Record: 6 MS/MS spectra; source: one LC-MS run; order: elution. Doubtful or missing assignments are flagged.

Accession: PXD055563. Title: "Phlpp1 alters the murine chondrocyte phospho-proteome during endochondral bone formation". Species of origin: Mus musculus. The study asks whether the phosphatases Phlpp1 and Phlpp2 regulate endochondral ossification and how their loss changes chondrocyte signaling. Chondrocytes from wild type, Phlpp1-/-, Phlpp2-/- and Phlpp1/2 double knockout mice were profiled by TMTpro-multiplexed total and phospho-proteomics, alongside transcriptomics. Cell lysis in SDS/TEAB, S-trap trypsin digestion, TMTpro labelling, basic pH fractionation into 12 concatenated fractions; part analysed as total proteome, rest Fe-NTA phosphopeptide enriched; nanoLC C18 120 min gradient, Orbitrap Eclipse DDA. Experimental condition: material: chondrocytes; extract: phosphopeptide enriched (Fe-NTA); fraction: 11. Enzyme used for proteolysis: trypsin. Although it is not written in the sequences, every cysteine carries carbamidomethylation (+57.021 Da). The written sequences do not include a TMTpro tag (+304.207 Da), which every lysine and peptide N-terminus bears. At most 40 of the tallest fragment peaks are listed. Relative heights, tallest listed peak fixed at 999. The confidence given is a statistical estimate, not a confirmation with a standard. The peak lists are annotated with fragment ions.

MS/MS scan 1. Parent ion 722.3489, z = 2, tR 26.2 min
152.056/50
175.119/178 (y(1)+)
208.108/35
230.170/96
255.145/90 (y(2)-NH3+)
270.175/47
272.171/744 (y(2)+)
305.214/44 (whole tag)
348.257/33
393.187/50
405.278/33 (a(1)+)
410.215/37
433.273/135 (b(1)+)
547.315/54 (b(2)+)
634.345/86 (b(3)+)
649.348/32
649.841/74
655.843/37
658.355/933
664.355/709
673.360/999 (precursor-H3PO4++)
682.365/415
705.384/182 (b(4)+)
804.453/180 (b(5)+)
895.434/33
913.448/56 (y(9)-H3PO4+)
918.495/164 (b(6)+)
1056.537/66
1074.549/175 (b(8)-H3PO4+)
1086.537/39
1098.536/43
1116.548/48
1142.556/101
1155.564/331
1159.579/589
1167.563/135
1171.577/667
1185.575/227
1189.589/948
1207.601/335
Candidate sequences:
1. QNSAVNSS[Phospho]PR (prob. 95%)

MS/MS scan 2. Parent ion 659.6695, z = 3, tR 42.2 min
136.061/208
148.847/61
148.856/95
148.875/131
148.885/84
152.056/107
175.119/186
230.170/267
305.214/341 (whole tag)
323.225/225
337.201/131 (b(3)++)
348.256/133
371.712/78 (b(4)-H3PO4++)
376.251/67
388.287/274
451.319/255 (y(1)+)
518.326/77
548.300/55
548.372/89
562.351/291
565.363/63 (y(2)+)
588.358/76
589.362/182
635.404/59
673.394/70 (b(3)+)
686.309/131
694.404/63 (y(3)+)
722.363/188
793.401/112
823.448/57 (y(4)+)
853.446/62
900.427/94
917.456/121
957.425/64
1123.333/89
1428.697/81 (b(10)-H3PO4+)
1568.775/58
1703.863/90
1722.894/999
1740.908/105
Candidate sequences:
1. RPDS[Phospho]QSVEENK (prob. 85%)

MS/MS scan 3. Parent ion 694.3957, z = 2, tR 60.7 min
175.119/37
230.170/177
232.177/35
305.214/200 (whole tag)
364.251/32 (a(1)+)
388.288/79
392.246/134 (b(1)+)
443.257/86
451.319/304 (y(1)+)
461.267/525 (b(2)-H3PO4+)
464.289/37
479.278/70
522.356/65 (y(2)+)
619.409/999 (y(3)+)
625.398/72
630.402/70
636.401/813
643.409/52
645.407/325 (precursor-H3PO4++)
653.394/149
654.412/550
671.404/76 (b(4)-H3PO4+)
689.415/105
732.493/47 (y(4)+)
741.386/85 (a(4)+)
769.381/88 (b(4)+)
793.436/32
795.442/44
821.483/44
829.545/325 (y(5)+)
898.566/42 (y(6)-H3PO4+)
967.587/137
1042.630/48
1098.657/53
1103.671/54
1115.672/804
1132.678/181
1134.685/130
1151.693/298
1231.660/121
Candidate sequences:
1. SS[Phospho]PLPAK (prob. 99%)

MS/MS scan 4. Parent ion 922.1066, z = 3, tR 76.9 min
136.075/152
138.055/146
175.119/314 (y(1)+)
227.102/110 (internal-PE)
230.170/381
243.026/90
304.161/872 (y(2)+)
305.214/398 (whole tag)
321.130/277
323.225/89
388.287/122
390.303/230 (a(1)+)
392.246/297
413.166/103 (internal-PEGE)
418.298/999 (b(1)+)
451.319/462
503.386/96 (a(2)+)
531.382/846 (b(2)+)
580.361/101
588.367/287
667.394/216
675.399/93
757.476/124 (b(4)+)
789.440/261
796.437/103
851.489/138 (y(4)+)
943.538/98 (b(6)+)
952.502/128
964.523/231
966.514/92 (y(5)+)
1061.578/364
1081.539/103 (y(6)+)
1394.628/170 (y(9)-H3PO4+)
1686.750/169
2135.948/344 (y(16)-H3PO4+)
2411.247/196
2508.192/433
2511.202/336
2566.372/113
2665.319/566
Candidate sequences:
1. LLPEGEETVES[Phospho]DDDKDER (prob. 65%)
2. LLPEGEET[Phospho]VESDDDKDER (prob. 30%)

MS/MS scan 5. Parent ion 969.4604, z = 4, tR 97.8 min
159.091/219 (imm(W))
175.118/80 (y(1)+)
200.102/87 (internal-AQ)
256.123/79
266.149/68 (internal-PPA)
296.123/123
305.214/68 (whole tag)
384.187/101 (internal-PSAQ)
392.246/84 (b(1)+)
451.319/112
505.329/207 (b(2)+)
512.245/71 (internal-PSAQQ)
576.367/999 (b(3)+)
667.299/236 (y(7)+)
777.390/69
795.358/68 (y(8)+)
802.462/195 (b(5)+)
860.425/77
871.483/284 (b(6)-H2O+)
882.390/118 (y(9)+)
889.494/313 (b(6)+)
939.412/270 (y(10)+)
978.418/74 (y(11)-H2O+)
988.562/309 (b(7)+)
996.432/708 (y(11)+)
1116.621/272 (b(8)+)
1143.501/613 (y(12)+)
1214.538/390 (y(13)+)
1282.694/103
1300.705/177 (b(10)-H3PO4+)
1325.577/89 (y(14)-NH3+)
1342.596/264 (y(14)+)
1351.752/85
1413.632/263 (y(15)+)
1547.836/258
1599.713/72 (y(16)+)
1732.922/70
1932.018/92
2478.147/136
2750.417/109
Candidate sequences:
1. SLAPESVQTT[Phospho]PPAPSAQQTWAQAFGGSQGSSSSSR (prob. 70%)
2. SLAPESVQT[Phospho]TPPAPSAQQTWAQAFGGSQGSSSSSR (prob. 15%)
3. SLAPESVQTTPPAPS[Phospho]AQQTWAQAFGGSQGSSSSSR (prob. 10%)

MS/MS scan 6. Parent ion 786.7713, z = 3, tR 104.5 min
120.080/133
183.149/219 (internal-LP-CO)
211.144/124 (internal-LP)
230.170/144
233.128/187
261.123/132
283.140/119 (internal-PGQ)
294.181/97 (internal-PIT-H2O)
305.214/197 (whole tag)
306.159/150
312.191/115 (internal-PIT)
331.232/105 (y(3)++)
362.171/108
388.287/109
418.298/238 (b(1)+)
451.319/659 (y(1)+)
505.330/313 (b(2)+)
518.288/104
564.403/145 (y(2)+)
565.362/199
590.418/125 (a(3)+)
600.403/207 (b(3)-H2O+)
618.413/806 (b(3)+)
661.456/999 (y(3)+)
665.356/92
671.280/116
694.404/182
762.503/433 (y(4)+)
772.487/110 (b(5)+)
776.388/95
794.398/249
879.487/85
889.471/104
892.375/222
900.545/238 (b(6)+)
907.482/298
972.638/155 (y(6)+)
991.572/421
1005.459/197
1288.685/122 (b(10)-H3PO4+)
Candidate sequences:
1. ISLPGQM[Oxidation]TGT[Phospho]PITPLK (prob. 75%)
2. ISLPGQM[Oxidation]T[Phospho]GTPITPLK (prob. 20%)